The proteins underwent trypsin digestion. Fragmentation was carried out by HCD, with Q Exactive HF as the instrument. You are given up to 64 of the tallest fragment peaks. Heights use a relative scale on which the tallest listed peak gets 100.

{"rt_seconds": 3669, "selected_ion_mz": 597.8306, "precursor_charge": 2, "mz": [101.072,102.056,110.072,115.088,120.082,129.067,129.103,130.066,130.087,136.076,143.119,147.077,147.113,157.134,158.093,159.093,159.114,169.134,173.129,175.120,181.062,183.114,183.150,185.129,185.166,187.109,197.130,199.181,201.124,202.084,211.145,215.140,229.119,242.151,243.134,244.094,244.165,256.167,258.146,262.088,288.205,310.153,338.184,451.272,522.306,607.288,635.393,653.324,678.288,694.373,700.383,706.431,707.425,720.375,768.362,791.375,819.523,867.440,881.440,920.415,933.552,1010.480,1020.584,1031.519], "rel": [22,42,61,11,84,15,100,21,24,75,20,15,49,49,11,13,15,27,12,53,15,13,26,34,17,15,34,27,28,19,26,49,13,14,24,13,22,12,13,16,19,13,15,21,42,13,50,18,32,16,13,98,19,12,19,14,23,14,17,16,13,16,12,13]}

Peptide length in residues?
It has 11 residues.

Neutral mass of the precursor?
1193.647 Da [(m/z − 1.00728) × 2].

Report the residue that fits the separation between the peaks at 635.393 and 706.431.
The residue mass of alanine (A) is 71.037, which matches the gap of 71.038.

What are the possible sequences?
#1 SSSNLALALYR 99%

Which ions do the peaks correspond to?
[(136.08, "imm. Y"), (147.08, "a2"), (158.09, "y1-NH3"), (175.12, "y1"), (244.09, "b3-H2O"), (256.17, "ALA internal"), (338.18, "y2"), (451.27, "y3"), (522.31, "y4"), (635.39, "y5"), (706.43, "y6"), (819.52, "y7"), (933.55, "y8"), (1020.58, "y9")]

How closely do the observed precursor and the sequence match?
With a calculated m/z of 597.8275, the error comes to +5.2 ppm.

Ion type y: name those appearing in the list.
y1, y2, y3, y4, y5, y6, y7, y8 and y9.

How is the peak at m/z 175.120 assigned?
You are looking at y1 at m/z 175.120, which corresponds to the last residue (R), charge 1+.